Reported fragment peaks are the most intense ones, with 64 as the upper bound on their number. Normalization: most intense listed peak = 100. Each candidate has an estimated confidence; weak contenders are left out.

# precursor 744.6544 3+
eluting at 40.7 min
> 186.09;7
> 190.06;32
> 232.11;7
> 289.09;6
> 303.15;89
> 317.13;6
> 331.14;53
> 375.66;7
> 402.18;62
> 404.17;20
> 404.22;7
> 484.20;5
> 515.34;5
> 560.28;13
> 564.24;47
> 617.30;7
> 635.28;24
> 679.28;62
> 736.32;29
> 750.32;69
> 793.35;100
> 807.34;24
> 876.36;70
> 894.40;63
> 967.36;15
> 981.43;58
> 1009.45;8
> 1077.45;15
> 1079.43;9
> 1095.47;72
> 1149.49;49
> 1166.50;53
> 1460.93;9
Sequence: (cam)-C(cam)IAYNAGC(cam)VANSTGTAC(cam)QEK
Confidence: 75%
Peak assignments: int(NA) (186.09), a1 (190.06), int(C(cam)Q) (289.09), a2 (303.15), int(GC(cam)V) (317.13), b2 (331.14), b3 (402.18), y3 (404.22), y4 (564.24), y5 (635.28), b5 (679.28), y6 (736.32), b6 (750.32), y7 (793.35), b7 (807.34), y8 (894.40), b8 (967.36), y9 (981.43), y10-H2O (1077.45), y10 (1095.47), y11-NH3 (1149.49), y11 (1166.50)

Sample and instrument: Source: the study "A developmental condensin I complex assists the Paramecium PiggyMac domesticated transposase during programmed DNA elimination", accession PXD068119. Sample origin: Paramecium tetraurelia. Digestion enzyme: trypsin. Instrument: timsTOF Pro 2.